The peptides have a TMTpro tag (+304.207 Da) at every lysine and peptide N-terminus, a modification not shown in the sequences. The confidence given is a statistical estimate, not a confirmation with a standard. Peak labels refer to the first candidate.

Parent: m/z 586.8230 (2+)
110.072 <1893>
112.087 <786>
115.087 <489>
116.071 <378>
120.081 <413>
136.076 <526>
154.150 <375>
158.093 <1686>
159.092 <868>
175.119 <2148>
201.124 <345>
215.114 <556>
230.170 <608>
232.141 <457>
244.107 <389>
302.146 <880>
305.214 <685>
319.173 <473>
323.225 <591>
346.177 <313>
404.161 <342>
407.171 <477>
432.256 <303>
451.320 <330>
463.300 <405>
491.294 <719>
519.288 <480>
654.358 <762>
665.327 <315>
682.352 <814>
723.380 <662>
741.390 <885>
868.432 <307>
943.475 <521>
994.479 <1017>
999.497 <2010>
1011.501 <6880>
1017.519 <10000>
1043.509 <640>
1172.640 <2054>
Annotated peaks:
mz,ion
175.119,y_1
232.141,y_2
319.173,y_3
432.256,y_4
519.288,y_5
682.352,y_6
491.294,b_1
654.358,b_2
741.390,b_3
158.093,y_1-NH3
215.114,y_2-NH3
302.146,y_3-NH3
665.327,y_6-NH3
723.380,b_3-H2O
463.300,a_1
1172.640,parent
112.087,Imm-R-NH3
136.076,Imm-Y
159.092,Imm-W
305.214,tag ion
Plausible peptides: {"WYSLSGR": "99%"}
Mods: only the fixed ones
Elemental formula: C48[13C]7H82N12[15N]2O14
Calculated mass: 1171.6310 Da
Error: +0.3 ppm
Matched intensity: 37%
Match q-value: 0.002
Protein match: Toll-interacting protein (TOLLIP, Q9H0E2)
Residues: 151-157
Observed mass: 1171.631 Da

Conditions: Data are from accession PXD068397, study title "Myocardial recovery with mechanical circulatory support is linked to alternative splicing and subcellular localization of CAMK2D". The sample comes from Homo sapiens. Proteins were digested with trypsin. The measurements were made on Q Exactive HF-X. Processing: isotope clusters collapsed and converted to charge 1; other peaks left as measured.